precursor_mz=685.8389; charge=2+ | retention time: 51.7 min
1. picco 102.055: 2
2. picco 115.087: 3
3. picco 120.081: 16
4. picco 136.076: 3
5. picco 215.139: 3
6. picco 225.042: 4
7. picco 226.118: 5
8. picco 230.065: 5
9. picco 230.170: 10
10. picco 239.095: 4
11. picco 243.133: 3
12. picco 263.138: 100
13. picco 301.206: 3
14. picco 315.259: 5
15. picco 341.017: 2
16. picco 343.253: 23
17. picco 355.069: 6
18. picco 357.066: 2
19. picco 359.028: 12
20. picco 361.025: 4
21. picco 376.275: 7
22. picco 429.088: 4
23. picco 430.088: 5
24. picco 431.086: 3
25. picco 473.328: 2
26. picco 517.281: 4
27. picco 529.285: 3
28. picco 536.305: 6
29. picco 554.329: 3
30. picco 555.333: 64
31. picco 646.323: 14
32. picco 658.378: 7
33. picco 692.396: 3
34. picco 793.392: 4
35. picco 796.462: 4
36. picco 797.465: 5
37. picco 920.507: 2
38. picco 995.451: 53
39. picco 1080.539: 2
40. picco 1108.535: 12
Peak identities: 263.14: y2, 301.21: b1, 517.28: b3, 646.32: b4, 793.39: b5, 995.45: b7, 1108.54: b8, 1080.54: a8, 102.06: imm. E, 120.08: imm. F, 230.17: tag ion
ID: (tmt)-ASEEFSDLPF
Estimated confidence: very strong
Modifications: a TMT 6/10/11-plex tag on the N-terminus
Elemental formula: C60[13C]4H92N11[15N]O21
Matched intensity: 52%
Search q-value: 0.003
Taxon: Oceanidesulfovibrio marinus
Measured neutral mass: 1369.663 Da
Peptide ends: one end was not made by the enzyme
Residues whose order the peaks leave open: S2-E3, S6-D7, P9-F10

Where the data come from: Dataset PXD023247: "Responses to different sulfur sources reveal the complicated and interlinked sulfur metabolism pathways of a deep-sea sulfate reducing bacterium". Source species: Oceanidesulfovibrio marinus. Sample conditions: run type: fraction series; strain: CS1; material: cells. enzyme=trypsin. The mass spectrometer used was Q Exactive Plus, with HCD as the fragmentation method.